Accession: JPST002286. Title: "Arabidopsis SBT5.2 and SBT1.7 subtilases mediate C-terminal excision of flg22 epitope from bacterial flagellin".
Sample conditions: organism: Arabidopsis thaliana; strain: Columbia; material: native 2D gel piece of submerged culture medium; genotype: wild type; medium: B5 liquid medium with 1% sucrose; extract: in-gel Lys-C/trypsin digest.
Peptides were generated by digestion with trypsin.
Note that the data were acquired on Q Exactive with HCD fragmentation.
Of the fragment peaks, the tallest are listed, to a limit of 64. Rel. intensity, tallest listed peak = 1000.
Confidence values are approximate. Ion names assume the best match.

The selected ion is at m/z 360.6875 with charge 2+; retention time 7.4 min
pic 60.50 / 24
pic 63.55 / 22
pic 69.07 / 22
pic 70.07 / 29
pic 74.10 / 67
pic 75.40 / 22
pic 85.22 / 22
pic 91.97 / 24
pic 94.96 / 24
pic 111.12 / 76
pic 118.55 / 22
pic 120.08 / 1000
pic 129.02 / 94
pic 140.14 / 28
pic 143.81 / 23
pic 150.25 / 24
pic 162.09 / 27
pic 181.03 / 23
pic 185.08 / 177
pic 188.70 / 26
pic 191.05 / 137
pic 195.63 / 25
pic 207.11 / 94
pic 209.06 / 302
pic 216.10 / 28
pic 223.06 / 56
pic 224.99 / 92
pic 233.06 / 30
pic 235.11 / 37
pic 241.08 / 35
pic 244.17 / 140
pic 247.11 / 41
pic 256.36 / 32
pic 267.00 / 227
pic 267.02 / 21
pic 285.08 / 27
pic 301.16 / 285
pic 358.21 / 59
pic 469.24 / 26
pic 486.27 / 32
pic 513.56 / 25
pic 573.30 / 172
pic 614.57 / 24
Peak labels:
ion	m/z
y4	358.21
y5 +Q	486.27
b2 +YA	235.11
y5-NH3	469.24
a2	207.11
Imm-P	70.07
Best candidate: YAQPGGK
Assignment confidence: 0.85
Other contenders: none found
PTMs: none | Molecular formula: C32H49N9O10 | Calculated monoisotopic mass: 719.3602 Da | Explained intensity: 7% | Backbone bonds with an ion: 2 of 6 | Source protein: Zinc finger PHD-type domain-containing protein (AXX17_At4g10540, A0A178V0B6) | Position in protein: 444-450 | Neutral mass: 719.360 Da